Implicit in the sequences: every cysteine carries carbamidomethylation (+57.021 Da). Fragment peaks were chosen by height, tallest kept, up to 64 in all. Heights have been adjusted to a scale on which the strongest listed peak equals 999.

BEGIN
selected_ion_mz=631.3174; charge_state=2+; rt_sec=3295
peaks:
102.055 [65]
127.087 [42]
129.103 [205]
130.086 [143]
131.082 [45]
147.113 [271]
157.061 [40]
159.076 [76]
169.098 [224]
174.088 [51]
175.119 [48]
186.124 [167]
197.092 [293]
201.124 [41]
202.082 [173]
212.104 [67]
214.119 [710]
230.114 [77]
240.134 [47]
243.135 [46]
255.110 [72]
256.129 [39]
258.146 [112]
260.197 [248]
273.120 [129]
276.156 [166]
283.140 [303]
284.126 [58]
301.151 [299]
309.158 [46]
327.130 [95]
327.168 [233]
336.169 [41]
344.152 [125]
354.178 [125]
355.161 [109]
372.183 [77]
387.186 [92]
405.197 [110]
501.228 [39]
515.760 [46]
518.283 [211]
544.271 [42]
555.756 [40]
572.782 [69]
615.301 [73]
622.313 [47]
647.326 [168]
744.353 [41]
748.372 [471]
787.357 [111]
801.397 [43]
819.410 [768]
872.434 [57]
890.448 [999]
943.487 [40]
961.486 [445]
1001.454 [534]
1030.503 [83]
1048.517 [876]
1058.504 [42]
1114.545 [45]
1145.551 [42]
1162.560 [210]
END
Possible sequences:
#1 VNSAAATELEEK (prob. 99%)
Elemental formula: C52H88N14O22; Precursor error: +0.4 ppm; Bonds covered: 11 of 11; Protein: Optineurin (OPTN, Q90Z16); Protein positions: 319-330; Protein's organism: Gallus gallus; Observed mass: 1260.620 Da; Order not fixed by the main ion series: none
Fragment matches: y1 +K (147.113), y2 +E (276.156), y3 +E (405.197), y4 +L (518.283), y5 +E (647.326), y6 +T (748.372), y7 +A (819.410), y8 +A (890.448), y9 +A (961.486), y10 +S (1048.517), y11 +N (1162.560), b2 +VN (214.119), b3 +S (301.151), b8 (744.353), y1-H2O (129.103), y1-NH3 (130.086), y2-H2O (258.146), y3-H2O (387.186), y7-H2O (801.397), y8-H2O (872.434), y10-H2O (1030.503), y10-H2O++ (515.760), y11-H2O++ (572.782), b2-NH3 (197.092), b3-H2O (283.140), b3-NH3 (284.126), b4-H2O (354.178), b4-NH3 (355.161), a2 (186.124), precursor-H2O++ (622.313), internal-SA-CO (131.082), internal-SA (159.076), internal-NS-CO (174.088), internal-NS (202.082), internal-SAA-H2O (212.104), internal-SAA (230.114), internal-EL (243.135), internal-NSA-H2O (255.110), internal-NSA (273.120), immonium E (102.055)

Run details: Conditions of this sample: organism: Gallus gallus; fraction: high-pH fraction 7. The peptides result from digestion with trypsin. Precursors were fragmented using HCD; instrument: Q Exactive.